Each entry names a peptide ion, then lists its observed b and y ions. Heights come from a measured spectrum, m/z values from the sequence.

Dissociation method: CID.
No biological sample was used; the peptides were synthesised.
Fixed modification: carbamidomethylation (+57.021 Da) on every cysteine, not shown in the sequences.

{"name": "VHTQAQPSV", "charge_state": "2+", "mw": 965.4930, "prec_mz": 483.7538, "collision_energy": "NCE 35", "mz": [205.12,237.13,302.17,333.17,381.70,425.21,430.23,434.22,466.24,501.27,537.28,665.34,730.37,849.42], "rel_int": [3,2,87,2,5,20,7,2,11,2,8,100,2,2], "ion": ["y2","b2","y3","b6++","b7++","b8++","y4","y8++","b4","y5","b5","b6","y7","b8"]}

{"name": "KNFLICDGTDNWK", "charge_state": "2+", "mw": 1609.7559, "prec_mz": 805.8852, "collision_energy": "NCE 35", "mz": [243.15,360.67,388.71,390.21,418.18,446.22,498.20,503.30,525.26,554.74,562.26,582.77,611.28,616.38,639.79,663.31,684.82,720.33,732.83,741.84,776.41,835.36,891.44,948.46,995.39,1049.51,1108.47,1221.56,1278.58,1368.63,1464.66], "rel_int": [3,2,2,28,3,3,2,31,1,10,4,3,6,34,3,8,14,11,11,10,13,3,2,3,100,3,45,20,2,6,12], "ion": ["b2","y6++","b6++","b3","y7++","b7++","y8++","b4","b9++","y9++","y4","b10++","y10++","b5","b11++","y5","y11++","y6","b12++","y12++","b6","y7","b7","b8","y8","b9","y9","y10","b11","y11","b12"]}

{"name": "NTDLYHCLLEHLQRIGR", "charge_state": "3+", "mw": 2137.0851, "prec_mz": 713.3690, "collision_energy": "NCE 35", "mz": [216.10,331.12,345.22,371.74,440.27,444.21,452.68,501.33,504.79,509.23,561.33,565.77,607.27,617.87,629.38,630.29,697.89,742.47,744.33,755.36,766.42,819.39,847.95,879.53,897.44,904.36,953.98,962.00,982.49,1008.57,1012.53,1017.45,1121.65,1130.53,1259.57], "rel_int": [6,5,3,2,24,7,2,4,6,4,8,6,18,18,6,18,54,3,7,2,87,2,100,4,5,40,9,83,5,2,6,11,1,2,4], "ion": ["b2","b3","y3","y6++","y7++","b4","b7++","y4","y8++","b8++","y9++","b9++","b5","y10++","y5","b10++","y11++","y6","b6","b12++","y12++","b13++","y13++","y7","b14++","b7","b15++","y15++","b16++","y8","y16++","b8","y9","b9","b10"]}

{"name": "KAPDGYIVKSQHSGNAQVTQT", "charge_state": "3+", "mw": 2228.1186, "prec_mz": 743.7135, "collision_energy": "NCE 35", "mz": [248.12,349.17,412.22,448.24,576.30,585.78,594.32,629.29,632.30,647.34,662.85,706.37,734.88,791.90,818.40,827.42,844.46,891.45,905.43,909.46,940.98,972.55,991.51,1015.50,1042.49,1051.02,1055.54], "rel_int": [2,5,5,1,1,3,9,2,2,1,6,3,1,4,2,11,4,33,3,11,100,2,55,39,4,21,6], "ion": ["y2","y3","b4","y4","y5","y11++","b11++","y12++","b6","y6","b12++","b13++","b14++","b15++","y8","b16++","b8","b17++","y9","y17++","b18++","b9","b19++","y19++","y10","y20++","b20++"]}

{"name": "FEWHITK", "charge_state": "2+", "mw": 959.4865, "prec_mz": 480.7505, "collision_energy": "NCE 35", "mz": [147.11,248.16,249.66,277.12,342.70,361.24,407.22,407.70,463.20,498.30,600.26,684.38,713.34,813.43,814.39], "rel_int": [3,9,4,30,7,9,2,1,11,14,7,100,11,10,13], "ion": ["y1","y2","y4++","b2","y5++","y3","y6++","b6++","b3","y4","b4","y5","b5","y6","b6"]}

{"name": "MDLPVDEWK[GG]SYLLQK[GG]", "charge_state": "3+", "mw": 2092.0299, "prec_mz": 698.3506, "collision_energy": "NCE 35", "mz": [247.07,261.16,360.16,389.21,502.30,554.31,556.28,614.79,615.38,647.35,658.30,671.31,769.39,778.45,796.38,800.35,818.92,852.92,865.48,867.45,916.95,923.99,981.50,986.43], "rel_int": [7,7,10,3,7,3,2,3,8,3,2,2,3,3,2,4,4,3,8,100,3,44,31,2], "ion": ["b2","y1","b3","y2","y3","y7++","b5","b9++","y4","y8++","b10++","b6","y10++","y5","b12++","b7","y11++","b13++","y6","y12++","b14++","y13++","y14++","b8"]}

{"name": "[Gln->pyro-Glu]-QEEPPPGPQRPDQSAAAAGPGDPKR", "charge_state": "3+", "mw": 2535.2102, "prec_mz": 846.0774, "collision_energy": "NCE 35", "mz": [335.19,363.70,399.22,400.27,434.74,467.18,470.25,505.77,515.29,549.29,564.23,572.32,598.79,613.32,661.28,669.37,670.83,718.30,719.36,720.33,726.39,763.85,797.43,799.37,815.36,834.88,861.44,868.46,870.40,905.92,909.96,934.43,938.47,939.50,943.42,987.00,1010.54,1011.47,1035.53,1084.05,1097.57,1099.52,1225.63,1311.60,1439.66,1526.69,1597.72,1668.76,1739.80,1810.84,1867.86], "rel_int": [9,9,9,76,12,12,12,3,3,9,6,6,6,12,6,65,18,15,12,26,100,15,74,15,12,9,6,44,12,6,32,6,24,35,6,76,12,6,56,15,9,24,6,18,6,3,6,6,6,9,3], "ion": ["y6++","y7++","y8++","y3","y9++","b4","y10++","y11++","y4","y12++","b5","y5","b11++","y13++","b6","y6","y14++","b7","y15++","b13++","y7","b14++","y8","b15++","b8","b16++","y17++","y9","b17++","b18++","y18++","b19++","y19++","y10","b9","y20++","y11","b21++","y21++","y22++","y12","b10","y13","b12","b13","b14","b15","b16","b17","b18","b19"]}

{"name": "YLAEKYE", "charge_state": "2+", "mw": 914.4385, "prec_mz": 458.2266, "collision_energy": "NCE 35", "mz": [277.15,348.19,439.22,568.26,639.30,752.38,768.39], "rel_int": [37,6,2,9,100,3,3], "ion": ["b2","b3","y3","y4","y5","y6","b6"]}

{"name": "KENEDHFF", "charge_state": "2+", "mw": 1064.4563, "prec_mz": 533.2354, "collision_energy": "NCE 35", "mz": [166.09,258.14,313.15,372.19,377.16,404.67,450.21,469.19,501.23,565.24,616.26,694.28,753.32,808.33,900.38,937.37], "rel_int": [17,3,40,3,65,3,100,5,29,13,12,11,99,15,13,31], "ion": ["y1","b2","y2","b3","b6++","y6++","y3","y7++","b4","y4","b5","y5","b6","y6","b7","y7"]}

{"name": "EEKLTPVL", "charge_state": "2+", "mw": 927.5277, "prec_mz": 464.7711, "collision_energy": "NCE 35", "mz": [132.10,328.22,349.69,387.19,399.22,400.25,429.27,542.35,601.32,670.45,797.44,799.49], "rel_int": [8,77,8,15,100,15,15,4,12,15,27,12], "ion": ["y1","y3","b6++","b3","b7++","y7++","y4","y5","b5","y6","b7","y7"]}